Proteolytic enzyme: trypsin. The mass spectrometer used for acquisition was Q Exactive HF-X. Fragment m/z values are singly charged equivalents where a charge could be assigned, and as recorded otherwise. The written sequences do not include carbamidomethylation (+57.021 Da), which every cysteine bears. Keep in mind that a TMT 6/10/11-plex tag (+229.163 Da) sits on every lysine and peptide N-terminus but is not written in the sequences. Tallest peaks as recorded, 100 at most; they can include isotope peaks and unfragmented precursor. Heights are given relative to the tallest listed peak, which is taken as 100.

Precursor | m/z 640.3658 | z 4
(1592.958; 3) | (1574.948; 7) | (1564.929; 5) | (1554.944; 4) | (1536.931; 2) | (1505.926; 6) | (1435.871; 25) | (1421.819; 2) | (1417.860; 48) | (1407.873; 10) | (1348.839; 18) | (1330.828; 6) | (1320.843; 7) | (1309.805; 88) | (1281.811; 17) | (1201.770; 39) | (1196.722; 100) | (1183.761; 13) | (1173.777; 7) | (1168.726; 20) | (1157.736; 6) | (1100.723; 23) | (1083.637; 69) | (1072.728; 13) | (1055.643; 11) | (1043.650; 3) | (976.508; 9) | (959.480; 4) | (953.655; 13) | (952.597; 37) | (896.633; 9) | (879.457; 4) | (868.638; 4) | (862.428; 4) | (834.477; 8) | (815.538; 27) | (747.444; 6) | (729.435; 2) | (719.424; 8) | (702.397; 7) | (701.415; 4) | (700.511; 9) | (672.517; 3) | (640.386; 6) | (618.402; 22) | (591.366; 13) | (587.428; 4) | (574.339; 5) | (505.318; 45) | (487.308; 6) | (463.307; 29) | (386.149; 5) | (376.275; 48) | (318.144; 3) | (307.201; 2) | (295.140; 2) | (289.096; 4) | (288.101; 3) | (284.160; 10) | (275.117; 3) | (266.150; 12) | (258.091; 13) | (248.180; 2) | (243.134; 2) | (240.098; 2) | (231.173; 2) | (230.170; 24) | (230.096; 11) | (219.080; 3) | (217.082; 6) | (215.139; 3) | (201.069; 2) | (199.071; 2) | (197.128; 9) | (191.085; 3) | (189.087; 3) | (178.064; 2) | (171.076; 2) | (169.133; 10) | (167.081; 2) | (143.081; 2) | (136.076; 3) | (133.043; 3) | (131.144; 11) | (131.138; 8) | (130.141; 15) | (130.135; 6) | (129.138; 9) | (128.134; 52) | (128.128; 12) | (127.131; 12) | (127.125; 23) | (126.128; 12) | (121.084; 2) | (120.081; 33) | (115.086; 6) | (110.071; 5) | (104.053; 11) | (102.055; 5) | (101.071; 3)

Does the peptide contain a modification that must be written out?
No, none to report.

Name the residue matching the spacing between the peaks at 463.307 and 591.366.
Taking the difference yields 128.059, in agreement with glutamine (Q), residue mass 128.059.

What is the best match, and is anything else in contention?
1. KLPVGFTFSFPCQQSK (confidence 99%)

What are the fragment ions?
m/z 101.07: imm(Q)
m/z 120.08: imm(F)
m/z 121.08: imm(F) 13C
m/z 126.13: tag reporter
m/z 127.13: tag reporter
m/z 127.13: tag reporter
m/z 128.13: tag reporter
m/z 128.13: tag reporter
m/z 129.14: tag reporter
m/z 130.14: tag reporter
m/z 130.14: tag reporter
m/z 131.14: tag reporter
m/z 131.14: tag reporter
m/z 133.04: imm(C(cam))
m/z 230.17: intact tag
m/z 231.17: intact tag 13C
m/z 376.28: y1
m/z 386.15: internal PCQ
m/z 463.31: y2
m/z 574.34: y3-NH3
m/z 587.43: b1
m/z 591.37: y3
m/z 672.52: a2
m/z 700.51: b2
m/z 701.42: y4-H2O
m/z 702.40: y4-NH3
m/z 719.42: y4
m/z 862.43: y5-NH3
m/z 868.64: a4
m/z 879.46: y5
m/z 896.63: b4
m/z 953.66: b5
m/z 959.48: y6-NH3
m/z 976.51: y6
m/z 1072.73: a6
m/z 1100.72: b6
m/z 1173.78: a7
m/z 1183.76: b7-H2O
m/z 1201.77: b7
m/z 1320.84: a8
m/z 1330.83: b8-H2O
m/z 1348.84: b8
m/z 1407.87: a9
m/z 1417.86: b9-H2O
m/z 1435.87: b9
m/z 1564.93: b10-H2O

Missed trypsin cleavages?
missed=1; after K1.

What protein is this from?
Hexokinase-1 (HK1, P19367), residues 147 to 162.